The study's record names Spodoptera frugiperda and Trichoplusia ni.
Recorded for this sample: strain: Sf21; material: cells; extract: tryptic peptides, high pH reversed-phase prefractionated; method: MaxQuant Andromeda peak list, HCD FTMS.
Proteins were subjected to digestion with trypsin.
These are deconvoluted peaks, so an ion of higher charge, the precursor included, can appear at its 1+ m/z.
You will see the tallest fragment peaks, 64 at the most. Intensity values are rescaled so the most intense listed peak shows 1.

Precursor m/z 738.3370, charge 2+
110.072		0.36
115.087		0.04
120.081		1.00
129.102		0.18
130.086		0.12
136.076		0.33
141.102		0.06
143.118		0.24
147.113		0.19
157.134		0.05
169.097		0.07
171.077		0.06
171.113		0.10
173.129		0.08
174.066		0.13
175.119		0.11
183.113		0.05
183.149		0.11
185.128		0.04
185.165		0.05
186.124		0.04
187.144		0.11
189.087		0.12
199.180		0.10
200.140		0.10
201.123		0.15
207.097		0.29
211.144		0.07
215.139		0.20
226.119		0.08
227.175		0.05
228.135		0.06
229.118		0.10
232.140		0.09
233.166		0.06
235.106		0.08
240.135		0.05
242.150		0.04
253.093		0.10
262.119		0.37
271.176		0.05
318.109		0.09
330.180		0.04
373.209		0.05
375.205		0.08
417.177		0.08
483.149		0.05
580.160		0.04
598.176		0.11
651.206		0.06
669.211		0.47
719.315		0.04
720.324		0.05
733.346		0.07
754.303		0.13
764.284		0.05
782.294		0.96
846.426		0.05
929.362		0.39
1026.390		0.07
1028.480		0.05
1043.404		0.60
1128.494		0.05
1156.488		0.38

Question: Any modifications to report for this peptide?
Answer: None to report.

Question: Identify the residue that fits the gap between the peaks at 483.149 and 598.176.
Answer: Spacing 115.027 -> aspartate (D), residue mass 115.027.

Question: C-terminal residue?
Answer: That is serine (S).

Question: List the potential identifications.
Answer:
  HDDDDAIFNLITS: firm

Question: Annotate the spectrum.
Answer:
  110.072 imm(H)
  120.081 imm(F)
  157.134 int. AI-CO
  185.128 int. AI
  187.144 int. IT-CO
  189.087 y2-H2O
  199.180 int. LI-CO
  200.140 int. NL-CO
  207.097 y2
  215.139 int. IT
  227.175 int. LI
  228.135 int. NL
  253.093 b2
  262.119 int. FN
  375.205 int. IFN
  483.149 b4
  580.160 b5-H2O
  598.176 b5
  651.206 b6-H2O
  669.211 b6
  754.303 a7
  764.284 b7-H2O
  782.294 b7
  929.362 b8
  1043.404 b9
  1128.494 a10
  1156.488 b10

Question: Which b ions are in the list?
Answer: b2, b4, b5, b6, b7, b8, b9 and b10.

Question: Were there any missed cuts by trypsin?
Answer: Count: 0.

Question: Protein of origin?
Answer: SFRICE_021592 (SFRICE_021592, A0A2H1VEV3, Spodoptera frugiperda), residues 933 to 945 (other genes whose proteins hold it: 1).

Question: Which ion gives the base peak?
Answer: The signal at m/z 120.081 corresponds to imm(F), namely the immonium ion of phenylalanine.